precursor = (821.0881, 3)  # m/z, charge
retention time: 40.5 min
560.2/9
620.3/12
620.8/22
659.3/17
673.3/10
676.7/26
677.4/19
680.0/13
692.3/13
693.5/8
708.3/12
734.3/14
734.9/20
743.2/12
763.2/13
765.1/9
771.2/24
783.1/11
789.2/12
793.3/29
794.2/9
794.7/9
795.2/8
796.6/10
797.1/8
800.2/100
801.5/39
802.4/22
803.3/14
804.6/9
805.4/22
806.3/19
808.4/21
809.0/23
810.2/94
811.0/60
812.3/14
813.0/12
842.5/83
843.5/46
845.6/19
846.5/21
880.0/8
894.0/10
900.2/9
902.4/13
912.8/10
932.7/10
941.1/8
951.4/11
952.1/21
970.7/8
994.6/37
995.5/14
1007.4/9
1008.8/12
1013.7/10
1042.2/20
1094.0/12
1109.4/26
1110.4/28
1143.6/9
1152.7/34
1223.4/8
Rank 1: [+229.1629]-HSIGFAPGDQLDGDYVNAVTR, confident, 99%
Mods: a TMT 6/10/11-plex tag on the N-terminus
Precursor error: +7.6 ppm
Share of listed intensity explained: 35%
Backbone bonds with an ion: 6 of 20
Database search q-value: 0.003
Species: Escherichia coli
Peptide ends: one end was not made by the enzyme
Residues whose order the peaks leave open: H1-A6, P7-Q10, G13-Y15, N17-R21
Ion assignments: 810.2 = y(15)^2 | 842.5 = b(6) | 843.5 = b(6) M+1 | 801.5 = y(15)-H2O^2 | 994.6 = y(9) | 676.7 = b(11)^2 | 1109.4 = y(10) | 805.4 = y(7)-NH3 | 659.3 = y(6) | 734.3 = b(12)^2 | 995.5 = y(9) M+1 | 620.3 = b(10)^2 | 951.4 = b(16)^2 | 560.2 = y(5)

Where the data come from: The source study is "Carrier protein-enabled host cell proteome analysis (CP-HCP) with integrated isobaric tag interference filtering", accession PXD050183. In terms of species, the sample is from Escherichia coli. Experimental condition: strain: DH5-alpha; material: cell lysate digest; medium: LB broth. Cleaved with trypsin. Spectra were acquired by CID fragmentation; the instrument was Orbitrap Fusion. The fragment scans are low resolution (about ±0.5 m/z).